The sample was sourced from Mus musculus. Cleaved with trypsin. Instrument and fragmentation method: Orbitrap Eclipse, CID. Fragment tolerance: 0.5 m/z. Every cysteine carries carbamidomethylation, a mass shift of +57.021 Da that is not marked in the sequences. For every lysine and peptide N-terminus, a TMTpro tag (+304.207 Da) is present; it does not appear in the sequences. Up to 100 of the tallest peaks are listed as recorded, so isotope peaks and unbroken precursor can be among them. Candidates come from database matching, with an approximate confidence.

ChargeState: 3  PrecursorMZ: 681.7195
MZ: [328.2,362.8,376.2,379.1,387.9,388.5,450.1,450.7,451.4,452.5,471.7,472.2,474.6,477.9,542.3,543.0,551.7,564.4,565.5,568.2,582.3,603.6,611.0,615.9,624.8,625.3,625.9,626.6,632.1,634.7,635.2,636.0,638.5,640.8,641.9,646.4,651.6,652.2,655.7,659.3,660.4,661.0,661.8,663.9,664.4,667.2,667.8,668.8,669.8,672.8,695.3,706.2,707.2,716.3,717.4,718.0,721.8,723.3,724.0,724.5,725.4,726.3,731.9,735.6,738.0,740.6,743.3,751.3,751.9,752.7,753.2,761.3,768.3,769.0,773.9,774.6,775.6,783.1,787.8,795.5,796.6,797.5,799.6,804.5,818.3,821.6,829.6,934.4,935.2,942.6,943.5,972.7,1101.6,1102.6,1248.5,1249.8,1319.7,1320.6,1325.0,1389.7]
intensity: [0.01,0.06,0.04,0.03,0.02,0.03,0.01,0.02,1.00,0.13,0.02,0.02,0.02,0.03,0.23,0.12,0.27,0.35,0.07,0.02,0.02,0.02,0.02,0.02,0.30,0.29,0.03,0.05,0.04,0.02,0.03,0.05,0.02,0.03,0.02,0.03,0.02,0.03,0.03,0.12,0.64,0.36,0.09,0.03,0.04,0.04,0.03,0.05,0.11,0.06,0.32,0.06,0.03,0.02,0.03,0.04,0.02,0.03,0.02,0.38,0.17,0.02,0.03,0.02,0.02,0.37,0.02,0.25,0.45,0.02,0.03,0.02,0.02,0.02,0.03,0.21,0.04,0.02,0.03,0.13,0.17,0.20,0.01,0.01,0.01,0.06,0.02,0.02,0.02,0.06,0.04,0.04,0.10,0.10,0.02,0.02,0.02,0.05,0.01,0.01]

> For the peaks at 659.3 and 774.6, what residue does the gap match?
Gap 115.3: aspartate (D), residue mass 115.0.

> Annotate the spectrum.
y1 451.4 | y2 564.4 | y3 724.5 | y4 795.5 | y5 942.6 | b1 376.2 | b4 659.3 | b5 774.6 | b7 972.7 | b8 1101.6 | b8++ 551.7 | b9++ 624.8 | b10 1319.7 | b10++ 660.4 | b11++ 740.6 | b3-H2O or b8-H2O++ 542.3 | y1 isotope 452.5 | y2 isotope 565.5 | y3 isotope 725.4 | b5 isotope 775.6

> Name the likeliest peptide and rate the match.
{"ALAVDPTEFACLK": "99%"}

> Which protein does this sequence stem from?
Photoreceptor-specific nuclear receptor (Nr2e3, Q9QXZ7), residues 297 to 309.

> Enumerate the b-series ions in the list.
b1, b4, b5, b7, b8, b9, b10 and b11.

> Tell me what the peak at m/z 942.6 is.
m/z 942.6 is labelled y5, which refers to the last 5 residues (FACLK), charge 1+.